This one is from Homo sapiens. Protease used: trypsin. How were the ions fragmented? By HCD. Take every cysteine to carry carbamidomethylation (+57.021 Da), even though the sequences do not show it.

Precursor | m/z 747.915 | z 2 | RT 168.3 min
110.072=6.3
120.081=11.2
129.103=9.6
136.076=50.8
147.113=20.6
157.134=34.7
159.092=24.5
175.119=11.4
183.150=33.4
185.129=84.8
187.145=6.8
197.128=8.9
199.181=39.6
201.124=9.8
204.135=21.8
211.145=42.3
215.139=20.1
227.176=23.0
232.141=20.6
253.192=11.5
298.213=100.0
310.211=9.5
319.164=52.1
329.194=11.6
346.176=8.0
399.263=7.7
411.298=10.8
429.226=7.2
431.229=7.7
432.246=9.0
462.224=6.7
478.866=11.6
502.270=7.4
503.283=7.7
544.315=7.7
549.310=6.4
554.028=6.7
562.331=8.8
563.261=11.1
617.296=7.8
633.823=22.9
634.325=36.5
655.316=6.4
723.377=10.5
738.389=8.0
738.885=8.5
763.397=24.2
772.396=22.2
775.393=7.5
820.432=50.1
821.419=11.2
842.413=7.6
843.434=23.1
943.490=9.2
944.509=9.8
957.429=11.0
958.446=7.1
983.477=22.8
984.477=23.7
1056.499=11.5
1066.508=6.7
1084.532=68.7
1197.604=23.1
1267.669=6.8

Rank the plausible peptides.
ALLITYGPYAIN(deam)GK [near certain, 99%]

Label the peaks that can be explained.
298.213 -> b3, 185.129 -> b2, 1084.532 -> y10, 319.164 -> y3, 136.076 -> imm(Y), 820.432 -> y8, 199.181 -> int LL-CO, 157.134 -> a2, 763.397 -> y7, 984.477 -> y9 13C, 1197.604 -> y11, 227.176 -> int LL, 983.477 -> y9, 204.135 -> y2, 147.113 -> y1, 215.139 -> int IT, 411.298 -> b4, 129.103 -> y1-H2O, 432.246 -> y4, 197.128 -> int IT-H2O, 617.296 -> int PYAIN(deam)G, 503.283 -> y5, 187.145 -> int IT-CO, 1066.508 -> y10-H2O